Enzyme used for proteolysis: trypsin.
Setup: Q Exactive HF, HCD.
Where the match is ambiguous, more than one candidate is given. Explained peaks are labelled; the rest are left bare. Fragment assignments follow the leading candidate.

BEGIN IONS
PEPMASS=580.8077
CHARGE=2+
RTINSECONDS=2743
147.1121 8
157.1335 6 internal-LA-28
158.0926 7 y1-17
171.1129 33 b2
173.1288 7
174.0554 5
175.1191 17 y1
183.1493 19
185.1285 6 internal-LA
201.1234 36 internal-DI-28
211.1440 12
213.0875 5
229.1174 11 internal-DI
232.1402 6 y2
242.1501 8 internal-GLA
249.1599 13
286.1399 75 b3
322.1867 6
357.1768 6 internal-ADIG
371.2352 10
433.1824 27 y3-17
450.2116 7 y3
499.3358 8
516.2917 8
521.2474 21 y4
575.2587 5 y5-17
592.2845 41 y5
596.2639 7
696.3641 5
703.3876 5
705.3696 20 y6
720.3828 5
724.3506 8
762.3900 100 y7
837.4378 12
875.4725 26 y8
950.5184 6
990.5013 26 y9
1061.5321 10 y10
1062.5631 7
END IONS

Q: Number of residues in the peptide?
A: Length: 11 residues.

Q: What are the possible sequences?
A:
1. VADIGLAAW(diox)GR, 90%

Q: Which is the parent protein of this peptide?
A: Adenosylhomocysteinase (AHCY, P23526), residues 9 to 19.

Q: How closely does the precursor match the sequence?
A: A theoretical m/z of 580.8066 puts the error at +2.0 ppm.

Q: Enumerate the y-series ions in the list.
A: y1, y2, y3, y4, y5, y6, y7, y8, y9 and y10.

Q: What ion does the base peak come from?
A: m/z 762.3900 is y7: the last 7 residues (GLAAWGR), charge 1+.